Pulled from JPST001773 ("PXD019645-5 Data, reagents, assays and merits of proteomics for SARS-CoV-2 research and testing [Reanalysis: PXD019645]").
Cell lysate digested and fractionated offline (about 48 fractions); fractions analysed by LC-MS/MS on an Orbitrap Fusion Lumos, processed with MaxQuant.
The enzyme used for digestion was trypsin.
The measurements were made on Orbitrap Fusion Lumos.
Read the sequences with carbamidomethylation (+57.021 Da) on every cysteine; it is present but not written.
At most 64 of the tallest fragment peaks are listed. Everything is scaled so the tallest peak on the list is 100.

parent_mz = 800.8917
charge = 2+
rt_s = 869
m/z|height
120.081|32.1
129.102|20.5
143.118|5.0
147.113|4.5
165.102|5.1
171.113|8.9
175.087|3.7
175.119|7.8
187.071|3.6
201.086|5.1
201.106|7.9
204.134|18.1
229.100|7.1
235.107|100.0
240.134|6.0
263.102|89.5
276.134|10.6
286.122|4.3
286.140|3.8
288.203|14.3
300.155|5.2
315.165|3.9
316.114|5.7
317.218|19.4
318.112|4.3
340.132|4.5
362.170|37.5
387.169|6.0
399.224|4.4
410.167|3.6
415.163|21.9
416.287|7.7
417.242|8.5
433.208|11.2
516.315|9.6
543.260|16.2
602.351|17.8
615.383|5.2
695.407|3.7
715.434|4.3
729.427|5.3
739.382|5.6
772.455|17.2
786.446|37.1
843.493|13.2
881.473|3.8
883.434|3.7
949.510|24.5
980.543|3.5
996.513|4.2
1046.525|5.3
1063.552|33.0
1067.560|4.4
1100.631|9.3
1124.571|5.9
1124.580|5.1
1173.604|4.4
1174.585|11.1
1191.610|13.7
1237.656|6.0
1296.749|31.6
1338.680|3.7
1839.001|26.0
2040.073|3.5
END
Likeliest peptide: DFFQNYGNVVELR
Match confidence: confident
Other contenders: none
Modifications: none
Formula: C73H105N19O22
Monoisotopic mass: 1599.7682 Da
Mass error: +0.4 ppm
Bonds covered: 11 of 12
Order taken from the database: D1-F2
Labelled peaks:
175.12	y1
288.20	y2
417.24	y3
516.32	y4
615.38	y5
729.43	y6
786.45	y7
949.51	y8
1063.55	y9
1191.61	y10
1338.68	y11
263.10	b2
410.17	b3
1046.53	y9-NH3
1173.60	y10-H2O
1174.59	y10-NH3
235.11	a2
276.13	int(FQ)
120.08	F immonium